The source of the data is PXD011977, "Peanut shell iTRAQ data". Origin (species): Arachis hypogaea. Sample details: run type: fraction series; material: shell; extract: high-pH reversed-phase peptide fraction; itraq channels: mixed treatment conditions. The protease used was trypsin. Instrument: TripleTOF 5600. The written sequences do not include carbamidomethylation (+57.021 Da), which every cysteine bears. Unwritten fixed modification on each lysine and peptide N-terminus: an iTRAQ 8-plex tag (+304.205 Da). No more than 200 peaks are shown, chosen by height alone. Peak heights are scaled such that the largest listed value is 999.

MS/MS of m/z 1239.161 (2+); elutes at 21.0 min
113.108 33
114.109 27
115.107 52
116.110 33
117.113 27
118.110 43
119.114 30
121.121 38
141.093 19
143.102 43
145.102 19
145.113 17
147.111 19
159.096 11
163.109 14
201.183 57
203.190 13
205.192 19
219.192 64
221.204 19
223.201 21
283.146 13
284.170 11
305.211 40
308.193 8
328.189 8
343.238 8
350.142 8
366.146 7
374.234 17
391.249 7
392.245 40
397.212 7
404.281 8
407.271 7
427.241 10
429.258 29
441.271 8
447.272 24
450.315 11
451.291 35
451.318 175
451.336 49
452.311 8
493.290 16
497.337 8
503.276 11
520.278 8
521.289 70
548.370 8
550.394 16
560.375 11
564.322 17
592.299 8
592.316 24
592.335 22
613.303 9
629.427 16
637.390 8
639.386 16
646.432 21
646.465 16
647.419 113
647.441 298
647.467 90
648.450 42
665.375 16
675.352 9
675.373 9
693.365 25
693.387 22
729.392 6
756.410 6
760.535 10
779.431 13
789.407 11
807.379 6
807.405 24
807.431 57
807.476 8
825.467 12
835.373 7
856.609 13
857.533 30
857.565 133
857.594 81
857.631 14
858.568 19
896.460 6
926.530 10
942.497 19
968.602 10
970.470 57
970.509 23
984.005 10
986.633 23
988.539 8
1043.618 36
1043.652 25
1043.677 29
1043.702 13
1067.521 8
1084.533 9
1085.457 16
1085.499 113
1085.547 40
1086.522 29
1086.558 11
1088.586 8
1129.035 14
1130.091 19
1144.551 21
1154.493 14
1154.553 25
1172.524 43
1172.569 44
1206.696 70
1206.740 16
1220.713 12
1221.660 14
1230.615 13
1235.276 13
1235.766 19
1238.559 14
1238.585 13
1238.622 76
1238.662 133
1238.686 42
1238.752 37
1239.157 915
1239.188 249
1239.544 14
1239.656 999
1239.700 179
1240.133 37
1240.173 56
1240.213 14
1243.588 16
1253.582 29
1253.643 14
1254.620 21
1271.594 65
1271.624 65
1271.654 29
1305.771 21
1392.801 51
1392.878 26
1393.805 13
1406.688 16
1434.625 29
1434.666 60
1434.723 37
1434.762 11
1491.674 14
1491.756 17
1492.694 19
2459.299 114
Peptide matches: {"SEATNYDSVYGEPIPVK": 0.99}
PTMs: only the fixed ones
Chemical formula: C97[13C]14H173N25[15N]2O36
Explained intensity: 56%
Cleavages seen: 16 of 16
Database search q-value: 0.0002
Neutral mass: 2476.307 Da
Peak annotations:
- p(2+) M+1, 1239.656
- p(2+), 1239.157
- y3, 647.441
- y1, 451.318
- y5, 857.565
- b7, 1085.499
- b2, 521.289
- y8, 1206.696
- b9, 1271.594
- b10, 1434.666
- b6, 970.470
- reporter ion, 115.107
- y10, 1392.801
- reporter ion, 118.110
- b8, 1172.524
- y3 M+1, 648.450
- b1, 392.245
- whole tag, 305.211
- reporter ion, 121.121
- reporter ion, 113.108
- reporter ion, 116.110
- reporter ion, 119.114
- b9-18, 1253.582
- reporter ion, 117.113
- reporter ion, 114.109
- b4, 693.365
- y7, 1043.652
- b3, 592.316
- b5, 807.405
- y15-17(2+), 970.509
- y6, 986.633
- y9, 1305.771
- y5 M+1, 858.568
- a3, 564.322
- a4, 665.375
- y3-18, 629.427
- a2, 493.290
- y2, 550.394
- b11, 1491.674
- p-17(2+), 1230.615
- y10 M+1, 1393.805
- b2-18, 503.276
- b5-18, 789.407
- y6-18, 968.602
- y4, 760.535
- b4-18, 675.352